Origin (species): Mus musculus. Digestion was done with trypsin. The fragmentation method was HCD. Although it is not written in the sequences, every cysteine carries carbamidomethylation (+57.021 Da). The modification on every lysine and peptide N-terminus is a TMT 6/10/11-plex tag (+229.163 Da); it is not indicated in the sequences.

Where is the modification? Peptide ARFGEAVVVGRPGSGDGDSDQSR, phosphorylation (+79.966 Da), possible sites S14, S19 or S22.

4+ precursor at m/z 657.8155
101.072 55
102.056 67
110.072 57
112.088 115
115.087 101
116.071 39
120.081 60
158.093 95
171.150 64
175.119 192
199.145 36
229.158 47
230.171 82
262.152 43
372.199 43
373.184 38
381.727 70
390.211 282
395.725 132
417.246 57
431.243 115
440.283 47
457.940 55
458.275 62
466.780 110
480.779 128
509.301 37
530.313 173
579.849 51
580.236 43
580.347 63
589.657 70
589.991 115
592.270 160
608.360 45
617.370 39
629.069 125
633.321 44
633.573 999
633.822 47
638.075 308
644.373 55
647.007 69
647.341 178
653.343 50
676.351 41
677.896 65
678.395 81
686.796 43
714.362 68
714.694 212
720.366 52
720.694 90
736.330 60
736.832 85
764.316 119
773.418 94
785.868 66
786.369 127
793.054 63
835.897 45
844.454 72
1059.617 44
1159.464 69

The site is S14, that is, ARFGEAVVVGRPGS[+79.9663]GDGDSDQSR. Localization to S14 is in line with y5 at 592.270 and y7 at 764.316; localization to S19 is not. A fit to y3 at 390.211, y5 at 592.270 and y7 at 764.316 is obtained with S14 and not with S22.

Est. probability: 99%
Fragment assignments:
* 175.119 = y1
* 262.152 = y2
* 390.211 = y3
* 592.270 = y5
* 764.316 = y7
* 229.158 = b2++
* 395.725 = b5++
* 431.243 = b6++
* 480.779 = b7++
* 1059.617 = b8
* 530.313 = b8++
* 579.849 = b9++
* 608.360 = b10++
* 457.940 = b11+++
* 509.301 = b13+++
* 158.093 = y1-NH3
* 372.199 = y3-H2O
* 373.184 = y3-NH3
* 1159.464 = y12-H3PO4
* 580.236 = y12-H3PO4++
* 686.796 = y14-H3PO4++
* 736.330 = y15-H3PO4++
* 785.868 = y16-H3PO4++
* 440.283 = b2-NH3
* 644.373 = b4-NH3
* 773.418 = b5-NH3
* 844.454 = b6-NH3
* 677.896 = b11-NH3++
* 633.321 = precursor-H3PO4++++
* 101.072 = Imm-Q
* 102.056 = Imm-E
* 112.088 = Imm-R-NH3
* 120.081 = Imm-F
* 230.171 = cleaved tag
* 458.275 = b11+++ isotope
* 580.347 = b9++ isotope
* 678.395 = b11-NH3++ isotope
* 736.832 = y15-H3PO4++ isotope